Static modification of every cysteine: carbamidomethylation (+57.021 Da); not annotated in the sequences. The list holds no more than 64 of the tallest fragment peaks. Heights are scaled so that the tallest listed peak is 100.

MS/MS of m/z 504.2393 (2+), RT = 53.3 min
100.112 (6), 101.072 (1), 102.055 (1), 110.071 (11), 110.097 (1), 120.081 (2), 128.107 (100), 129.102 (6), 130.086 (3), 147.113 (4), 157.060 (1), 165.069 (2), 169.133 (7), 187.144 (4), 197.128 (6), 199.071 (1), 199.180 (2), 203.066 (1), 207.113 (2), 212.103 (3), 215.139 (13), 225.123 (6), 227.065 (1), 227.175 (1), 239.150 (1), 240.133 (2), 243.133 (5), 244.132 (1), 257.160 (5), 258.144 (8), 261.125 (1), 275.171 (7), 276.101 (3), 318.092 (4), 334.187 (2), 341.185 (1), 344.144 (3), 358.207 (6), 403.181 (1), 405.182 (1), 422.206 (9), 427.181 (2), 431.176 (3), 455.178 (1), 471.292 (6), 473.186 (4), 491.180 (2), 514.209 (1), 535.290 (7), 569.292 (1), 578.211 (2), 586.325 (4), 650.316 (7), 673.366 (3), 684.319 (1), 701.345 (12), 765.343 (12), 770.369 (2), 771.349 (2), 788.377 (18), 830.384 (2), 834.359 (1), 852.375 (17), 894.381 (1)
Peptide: [Acetyl]-ISDDLM[Oxidation]QK 85%
PTMs: acetylation on the N-terminus and oxidation on M6
Error: -0.1 ppm
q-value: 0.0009
Taxon: Homo sapiens
Observed mass: 1006.464 Da
Order not shown by the fragments: none
Fragment assignments:
immonium Q	101.072
a1	128.107
y1-H2O	129.102
y1-NH3	130.086
y1	147.113
internal-SD	203.066
a2	215.139
b2-H2O	225.123
b2	243.133
y2-H2O	257.160
y2-NH3	258.144
internal-LM[Oxidation]	261.125
y2	275.171
internal-M[Oxidation]Q	276.101
internal-SDD	318.092
internal-DDL	344.144
y3-CH4SO	358.207
y3-NH3	405.182
y3	422.206
internal-SDDL	431.176
b4-H2O	455.178
y4-CH4SO	471.292
b4	473.186
internal-DDLM[Oxidation]	491.180
y4	535.290
y5	650.316
y6-CH4SO	701.345
y6	765.343
y7-CH4SO	788.377
y7-H2O	834.359
y7	852.375

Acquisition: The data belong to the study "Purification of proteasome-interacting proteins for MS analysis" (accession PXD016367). The sample derives from Homo sapiens. Recorded for this sample: strain: HCT116; material: cells; genotype: PSMD6-EGFP-3xFLAG knock-in (homozygous); treatment: formaldehyde cross-linking 0.2%; extract: anti-FLAG pull-down, FLAG peptide elution. Proteins were cut into peptides with trypsin. Peptides were fragmented with HCD and the spectra were recorded on Q Exactive.